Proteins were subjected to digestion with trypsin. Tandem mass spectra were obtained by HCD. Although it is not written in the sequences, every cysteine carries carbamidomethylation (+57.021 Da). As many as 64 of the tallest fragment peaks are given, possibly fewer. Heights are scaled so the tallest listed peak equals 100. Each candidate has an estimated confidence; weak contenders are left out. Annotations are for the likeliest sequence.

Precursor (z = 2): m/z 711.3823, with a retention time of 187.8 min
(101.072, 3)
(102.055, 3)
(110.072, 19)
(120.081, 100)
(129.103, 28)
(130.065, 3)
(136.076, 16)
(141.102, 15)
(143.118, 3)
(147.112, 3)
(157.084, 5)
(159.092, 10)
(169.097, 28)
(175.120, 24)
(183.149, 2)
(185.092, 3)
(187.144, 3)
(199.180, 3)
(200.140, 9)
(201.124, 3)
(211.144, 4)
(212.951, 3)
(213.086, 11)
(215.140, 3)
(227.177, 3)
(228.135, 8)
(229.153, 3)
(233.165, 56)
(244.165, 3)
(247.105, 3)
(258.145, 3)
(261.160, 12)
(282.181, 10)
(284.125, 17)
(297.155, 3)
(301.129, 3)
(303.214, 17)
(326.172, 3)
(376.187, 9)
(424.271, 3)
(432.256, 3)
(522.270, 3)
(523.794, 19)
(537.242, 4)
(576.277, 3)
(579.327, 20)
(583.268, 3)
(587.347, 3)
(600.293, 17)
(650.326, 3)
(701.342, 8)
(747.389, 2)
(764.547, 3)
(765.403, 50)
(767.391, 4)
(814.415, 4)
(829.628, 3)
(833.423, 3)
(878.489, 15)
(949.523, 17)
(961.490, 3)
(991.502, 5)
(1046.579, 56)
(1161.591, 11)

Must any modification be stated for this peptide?
No, there is none to report.

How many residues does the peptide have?
It contains 11 residues.

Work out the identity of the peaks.
- y1 +R, 175.120
- y2 +K, 303.214
- y3 +E, 432.256
- y4 +F, 579.327
- y5 +W, 765.403
- y6 +I, 878.489
- y7 +A, 949.523
- y8 +P, 1046.579
- y8++, 523.794
- y9 +D, 1161.591
- b2 +FL, 261.160
- b3 +D, 376.187
- y5-H2O, 747.389
- a2, 233.165
- internal PA-CO, 141.102
- internal PA, 169.097
- internal DP-CO, 185.092
- internal DP, 213.086
- internal EK, 258.145
- internal PAI, 282.181
- internal DPA, 284.125
- internal LDP, 326.172
- immonium E, 102.055
- immonium F, 120.081
- immonium W, 159.092

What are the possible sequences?
FLDPAIWFEKR - secure

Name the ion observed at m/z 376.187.
Ion b3 is the peak at m/z 376.187: the first 3 residues (FLD), charge 1+.